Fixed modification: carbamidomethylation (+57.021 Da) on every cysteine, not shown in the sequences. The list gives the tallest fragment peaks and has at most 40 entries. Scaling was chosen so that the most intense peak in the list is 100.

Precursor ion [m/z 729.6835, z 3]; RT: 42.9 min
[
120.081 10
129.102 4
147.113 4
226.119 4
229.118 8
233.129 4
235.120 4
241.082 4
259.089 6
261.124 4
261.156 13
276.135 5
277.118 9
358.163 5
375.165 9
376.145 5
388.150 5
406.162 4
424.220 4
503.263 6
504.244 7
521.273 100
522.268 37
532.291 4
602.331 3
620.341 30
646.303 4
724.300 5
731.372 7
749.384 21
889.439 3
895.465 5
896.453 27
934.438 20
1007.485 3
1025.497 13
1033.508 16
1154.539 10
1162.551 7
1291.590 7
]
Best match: SSNNPHSPIVEEFQ(deam)VPYNK (prob. 0.99)
Chemical formula: C97H143N25O33 | Calculated monoisotopic mass: 2186.0280 Da | Mass error: +0.3 ppm | Bonds covered: 11 of 18 | Organism: Homo sapiens | Precursor neutral mass: 2186.029 Da
Marked peaks: 147.113: y1 +K | 261.156: y2 +N | 424.220: y3 +Y | 521.273: y4 +P | 620.341: y5 +V | 749.384: y6 +Q(deam) | 896.453: y7 +F | 1025.497: y8 +E | 1154.539: y9 +E | 724.300: b7 | 934.438: b9 +PI | 1033.508: b10 +V | 1162.551: b11 +E | 1291.590: b12 +E | 646.303: b12²⁺ | 129.102: y1-H2O | 503.263: y4-H2O | 504.244: y4-NH3 | 1007.485: y8-H2O | 229.118: internal VE | 233.129: internal PY-CO | 235.120: internal PH | 261.124: internal PY | 277.118: internal EF | 358.163: internal VEE | 375.165: internal PYN | 388.150: internal EEF-H2O | 406.162: internal EEF | 532.291: internal PHSPI | 120.081: immonium F

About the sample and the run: The analysed material came from Homo sapiens. Enzyme: trypsin. Fragmentation method: HCD.